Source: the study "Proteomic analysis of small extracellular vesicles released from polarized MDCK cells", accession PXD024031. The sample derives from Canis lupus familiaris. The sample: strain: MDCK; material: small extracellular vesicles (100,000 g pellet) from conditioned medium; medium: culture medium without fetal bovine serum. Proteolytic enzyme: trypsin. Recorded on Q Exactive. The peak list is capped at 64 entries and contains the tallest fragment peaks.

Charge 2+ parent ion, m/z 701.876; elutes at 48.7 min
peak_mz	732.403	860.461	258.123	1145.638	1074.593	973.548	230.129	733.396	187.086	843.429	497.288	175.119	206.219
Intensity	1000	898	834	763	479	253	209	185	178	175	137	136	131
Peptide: AWATLQGTGTQLR
Estimated confidence: 0.99
PTMs: none
Formula: C61H99N19O19
Bonds covered: 6 of 12
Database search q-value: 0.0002
Source protein: Laminin subunit alpha-5 (LAMA5, A0A8C0Z4K3)
Fragment ions: y1 at 175.119 | a2 at 230.129 | b2 at 258.123 | y7 at 732.403 | y8-NH3 at 843.429 | y8 at 860.461 | y9 at 973.548 | y10 at 1074.593 | y11 at 1145.638